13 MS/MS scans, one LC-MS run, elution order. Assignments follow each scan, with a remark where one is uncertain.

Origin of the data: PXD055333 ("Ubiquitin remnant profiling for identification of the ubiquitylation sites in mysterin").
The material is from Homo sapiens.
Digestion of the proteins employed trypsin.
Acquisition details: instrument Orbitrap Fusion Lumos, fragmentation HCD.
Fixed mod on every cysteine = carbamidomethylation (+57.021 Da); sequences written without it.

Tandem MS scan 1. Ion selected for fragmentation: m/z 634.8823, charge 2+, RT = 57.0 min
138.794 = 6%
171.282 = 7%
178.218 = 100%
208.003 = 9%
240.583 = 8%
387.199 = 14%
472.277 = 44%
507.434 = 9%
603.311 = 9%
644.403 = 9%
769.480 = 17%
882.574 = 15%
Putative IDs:
1. SGK[+114.0429]LLAIPVEK | strong, 90%
Theoretical neutral mass: 1267.7500 Da; Error: +0.0 ppm; Cleavages seen: 3 of 10; Protein: WD repeat and HMG-box DNA-binding protein 1 (WDHD1, O75717); Organism: Homo sapiens; Precursor neutral mass: 1267.750 Da
Peak labels: y4 472.277 | y7 769.480 | y8 882.574 | b3 387.199

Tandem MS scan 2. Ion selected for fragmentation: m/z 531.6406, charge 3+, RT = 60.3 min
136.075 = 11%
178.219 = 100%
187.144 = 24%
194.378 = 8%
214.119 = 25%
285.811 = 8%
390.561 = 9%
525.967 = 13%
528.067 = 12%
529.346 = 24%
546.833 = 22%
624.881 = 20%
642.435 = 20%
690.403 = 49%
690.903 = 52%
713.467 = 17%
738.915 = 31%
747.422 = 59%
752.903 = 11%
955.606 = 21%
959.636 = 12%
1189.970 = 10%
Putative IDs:
1. VNMGVHK[+114.0429]ALQILR | very strong, 99%
Theoretical neutral mass: 1591.8981 Da; Error: +1.2 ppm; Cleavages seen: 8 of 12; Protein: Protein FAM91A1 (FAM91A1, Q658Y4); Organism: Homo sapiens; Precursor neutral mass: 1591.900 Da
Peak labels: y4 529.346 | y5 642.435 | y6 713.467 | y7 955.606 | y8^2+ 546.833 | y10^2+ 624.881 | y11^2+ 690.403 | y12^2+ 747.422 | b2 214.119 | y12-17^2+ 738.915 | precursor-17^3+ 525.967 | y11^2+ 13C 690.903

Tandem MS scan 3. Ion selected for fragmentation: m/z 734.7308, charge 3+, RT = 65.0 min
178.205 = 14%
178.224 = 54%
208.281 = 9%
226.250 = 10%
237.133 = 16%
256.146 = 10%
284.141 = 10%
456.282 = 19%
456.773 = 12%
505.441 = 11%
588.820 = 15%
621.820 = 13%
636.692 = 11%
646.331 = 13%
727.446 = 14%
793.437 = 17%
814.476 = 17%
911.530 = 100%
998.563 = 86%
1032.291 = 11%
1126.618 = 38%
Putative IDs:
1. VHK[+114.0429]ISNPWQSPSGTLPALR | strong, 90%
Theoretical neutral mass: 2201.1705 Da; Error: +0.0 ppm; Cleavages seen: 7 of 18; Protein: Metaxin-1 (MTX1, Q13505); Organism: Homo sapiens; Precursor neutral mass: 2201.171 Da
Peak labels: y7 727.446 | y8 814.476 | y9 911.530 | y10 998.563 | y11 1126.618 | b2 237.133 | b6 793.437 | b10^2+ 646.331 | internal-PW-28 256.146 | internal-PW 284.141

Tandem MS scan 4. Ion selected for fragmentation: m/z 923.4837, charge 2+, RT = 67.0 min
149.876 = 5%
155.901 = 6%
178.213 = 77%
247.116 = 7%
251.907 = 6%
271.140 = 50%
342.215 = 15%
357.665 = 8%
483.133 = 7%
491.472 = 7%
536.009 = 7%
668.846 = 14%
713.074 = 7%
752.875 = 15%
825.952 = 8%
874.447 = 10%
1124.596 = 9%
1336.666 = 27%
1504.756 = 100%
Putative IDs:
1. VK[+114.0429]PAPDETSFSEALLK | weak, 60%
Precursor neutral mass: 1844.953 Da
Peak labels: y10 1124.596 | y12 1336.666 | y12^2+ 668.846 | y14 1504.756 | y14^2+ 752.875 | b2 342.215

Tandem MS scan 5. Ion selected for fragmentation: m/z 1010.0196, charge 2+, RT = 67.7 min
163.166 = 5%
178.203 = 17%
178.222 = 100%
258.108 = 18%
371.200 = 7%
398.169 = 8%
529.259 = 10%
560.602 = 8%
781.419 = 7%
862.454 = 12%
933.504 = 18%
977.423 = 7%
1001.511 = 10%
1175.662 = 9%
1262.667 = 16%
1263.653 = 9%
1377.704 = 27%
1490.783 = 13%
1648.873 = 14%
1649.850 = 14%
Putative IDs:
1. GEALSALDSK[+114.0429]ANNLSSLSK | strong, 90%
Theoretical neutral mass: 2018.0280 Da; Error: -1.7 ppm; Cleavages seen: 8 of 18; Protein: Vesicle-trafficking protein SEC22b (SEC22B, O75396); Organism: Homo sapiens; Precursor neutral mass: 2018.025 Da
Peak labels: y8 862.454 | y9 933.504 | y11 1262.667 | y12 1377.704 | y13 1490.783 | y14^2+ 781.419 | y15 1648.873 | b3 258.108 | b4 371.200 | b6 529.259 | precursor-17^2+ 1001.511

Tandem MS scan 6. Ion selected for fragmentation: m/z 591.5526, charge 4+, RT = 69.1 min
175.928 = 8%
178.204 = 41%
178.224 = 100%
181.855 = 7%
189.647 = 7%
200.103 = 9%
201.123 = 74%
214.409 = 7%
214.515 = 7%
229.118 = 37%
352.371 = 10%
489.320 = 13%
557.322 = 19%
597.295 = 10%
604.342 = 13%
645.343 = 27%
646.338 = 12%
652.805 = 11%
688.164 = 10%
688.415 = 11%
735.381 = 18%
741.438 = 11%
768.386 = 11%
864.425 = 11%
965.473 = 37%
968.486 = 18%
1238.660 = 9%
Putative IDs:
1. DLAQGTK[+114.0429]TLQEVTEMDSVKR | strong, 90%
Theoretical neutral mass: 2362.1798 Da; Error: +0.6 ppm; Cleavages seen: 9 of 19; Protein: Epiplakin (EPPK1, P58107); Organism: Homo sapiens; Precursor neutral mass: 2362.181 Da
Peak labels: y4 489.320 | y5 604.342 | y6 735.381 | y7 864.425 | y8 965.473 | y10^2+ 597.295 | y13^2+ 768.386 | y16^2+ 968.486 | b2 229.118 | y11-17^2+ 652.805 | a2 201.123 | internal-AQ 200.103

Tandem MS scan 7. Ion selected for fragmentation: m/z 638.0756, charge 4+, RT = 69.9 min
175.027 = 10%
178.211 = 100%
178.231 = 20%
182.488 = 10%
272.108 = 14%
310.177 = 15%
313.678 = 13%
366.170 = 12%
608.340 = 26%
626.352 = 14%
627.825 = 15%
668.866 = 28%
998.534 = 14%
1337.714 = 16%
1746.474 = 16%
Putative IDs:
1. EGKPTIVEEDDPELFK[+114.0429]QAVYK | weak, 60%
Precursor neutral mass: 2548.273 Da
Peak labels: y2 310.177 | y5 608.340 | y10^2+ 668.866 | b6 626.352 | b6^2+ 313.678

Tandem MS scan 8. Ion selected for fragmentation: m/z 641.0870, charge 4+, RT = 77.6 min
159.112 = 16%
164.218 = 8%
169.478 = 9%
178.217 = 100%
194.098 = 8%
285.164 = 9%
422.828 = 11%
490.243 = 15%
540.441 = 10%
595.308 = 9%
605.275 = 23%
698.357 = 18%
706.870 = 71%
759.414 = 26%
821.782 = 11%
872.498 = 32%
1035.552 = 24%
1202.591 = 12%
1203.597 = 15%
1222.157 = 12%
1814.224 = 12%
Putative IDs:
1. SVTRPAFLYNPLNK[+114.0429]QIDWER | strong, 90%
Theoretical neutral mass: 2560.3187 Da; Error: +0.1 ppm; Cleavages seen: 7 of 19; Protein: UPF0690 protein C1orf52 (C1orf52, Q8N6N3); Organism: Homo sapiens; Precursor neutral mass: 2560.319 Da
Peak labels: y3 490.243 | y4 605.275 | y8 1202.591 | y10^2+ 706.870 | b7 759.414 | b8 872.498 | b9 1035.552 | y10-17^2+ 698.357 | b6-17 595.308 | a2 159.112 | y8 13C 1203.597

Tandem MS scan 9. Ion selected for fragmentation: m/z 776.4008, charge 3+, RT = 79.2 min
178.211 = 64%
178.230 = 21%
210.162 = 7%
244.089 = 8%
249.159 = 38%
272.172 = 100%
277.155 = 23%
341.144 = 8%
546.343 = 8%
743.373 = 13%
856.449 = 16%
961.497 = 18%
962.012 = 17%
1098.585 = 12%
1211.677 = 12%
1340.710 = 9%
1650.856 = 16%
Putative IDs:
1. LYEPDQLQELK[+114.0429]IENLDPR | strong, 90%
Theoretical neutral mass: 2326.1805 Da; Error: +0.0 ppm; Cleavages seen: 8 of 17; Protein: Constitutive coactivator of PPAR-gamma-like protein 1 (FAM120A, Q9NZB2); Organism: Homo sapiens; Precursor neutral mass: 2326.181 Da
Peak labels: y2 272.172 | y6 743.373 | y7 856.449 | y8 1098.585 | y9 1211.677 | y10 1340.710 | y15^2+ 961.497 | b2 277.155 | b15-18^2+ 962.012 | a2 249.159 | internal-PDQ 341.144

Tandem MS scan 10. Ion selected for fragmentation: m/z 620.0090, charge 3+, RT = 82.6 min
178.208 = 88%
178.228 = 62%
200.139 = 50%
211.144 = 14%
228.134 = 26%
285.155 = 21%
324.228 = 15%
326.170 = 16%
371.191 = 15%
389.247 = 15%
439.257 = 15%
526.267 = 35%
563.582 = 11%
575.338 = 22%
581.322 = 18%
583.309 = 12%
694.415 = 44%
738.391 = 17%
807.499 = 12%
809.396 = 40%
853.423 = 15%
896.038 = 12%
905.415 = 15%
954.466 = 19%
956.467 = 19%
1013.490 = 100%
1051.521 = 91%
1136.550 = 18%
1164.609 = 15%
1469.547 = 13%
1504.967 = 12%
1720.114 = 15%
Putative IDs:
1. VGVDPLIIPTDYWK[+114.0429]K | very strong, 99%
Theoretical neutral mass: 1857.0036 Da; Error: +0.8 ppm; Cleavages seen: 9 of 14; Protein: Xaa-Pro aminopeptidase 1 (XPNPEP1, Q9NQW7); Organism: Homo sapiens; Precursor neutral mass: 1857.005 Da
Peak labels: y2 389.247 | y3 575.338 | y4 738.391 | y5 853.423 | y6 954.466 | y7 1051.521 | y7^2+ 526.267 | y8 1164.609 | b4 371.191 | b6 581.322 | b7 694.415 | b8 807.499 | internal-PLI 324.228 | internal-DPL 326.170 | internal-DPLI 439.257 | internal-PTDYWK[+114.0429] 905.415
Another precursor seems to contribute: NLGFGMGIEFR, charge 2, m/z 620.81; its peaks: b2 228.134 | b3 285.155 | y7 809.396 | y8 956.467 | y9 1013.490

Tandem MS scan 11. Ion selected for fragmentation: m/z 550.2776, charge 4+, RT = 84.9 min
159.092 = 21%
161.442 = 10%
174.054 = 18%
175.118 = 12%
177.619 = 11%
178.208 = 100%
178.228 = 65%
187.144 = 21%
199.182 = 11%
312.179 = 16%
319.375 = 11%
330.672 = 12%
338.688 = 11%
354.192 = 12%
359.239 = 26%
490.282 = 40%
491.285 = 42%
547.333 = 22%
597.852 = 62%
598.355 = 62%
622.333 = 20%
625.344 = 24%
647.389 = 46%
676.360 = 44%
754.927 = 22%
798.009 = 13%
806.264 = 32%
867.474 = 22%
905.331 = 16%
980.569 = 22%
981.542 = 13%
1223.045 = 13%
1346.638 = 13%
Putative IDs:
1. ASGCEGEDVVTLLK[+114.0429]EAIHR | very strong, 99%
Theoretical neutral mass: 2197.0797 Da; Error: +0.7 ppm; Cleavages seen: 9 of 18; Protein: Hexokinase-2 (HK2, P52789); Organism: Homo sapiens; Precursor neutral mass: 2197.081 Da
Peak labels: y1 175.118 | y2 312.179 | y5 625.344 | y6 867.474 | y7 980.569 | y8^2+ 547.333 | y9^2+ 597.852 | y10^2+ 647.389 | b8 806.264 | b9 905.331 | internal-LLK[+114.0429]E 598.355

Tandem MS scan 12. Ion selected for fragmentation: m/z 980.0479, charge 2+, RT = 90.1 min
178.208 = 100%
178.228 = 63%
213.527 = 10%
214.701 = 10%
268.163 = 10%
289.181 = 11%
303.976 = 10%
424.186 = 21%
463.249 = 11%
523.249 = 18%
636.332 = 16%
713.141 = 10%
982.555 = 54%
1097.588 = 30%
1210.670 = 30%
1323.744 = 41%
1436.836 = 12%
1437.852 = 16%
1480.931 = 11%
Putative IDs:
1. FFEVILIDPFHK[+114.0429]AIR | strong, 90%
Theoretical neutral mass: 1958.0778 Da; Error: +1.8 ppm; Cleavages seen: 6 of 14; Protein: Large ribosomal subunit protein eL15 (RPL15, P61313); Organism: Homo sapiens; Precursor neutral mass: 1958.081 Da
Peak labels: y7 982.555 | y8 1097.588 | y9 1210.670 | y10 1323.744 | y11 1436.836 | b3 424.186 | b4 523.249 | b5 636.332

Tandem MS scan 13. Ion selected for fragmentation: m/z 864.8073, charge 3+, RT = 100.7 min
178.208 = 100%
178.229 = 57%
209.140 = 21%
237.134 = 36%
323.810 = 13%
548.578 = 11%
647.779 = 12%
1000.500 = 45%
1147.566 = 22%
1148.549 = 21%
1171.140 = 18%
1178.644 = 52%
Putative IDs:
1. HVLDTLIQLAK[+114.0429]VFPSHFTQQR | weak, 60%
Precursor neutral mass: 2591.400 Da
Peak labels: y8 1000.500 | y9 1147.566 | y19^2+ 1178.644 | b2 237.134 | a2 209.140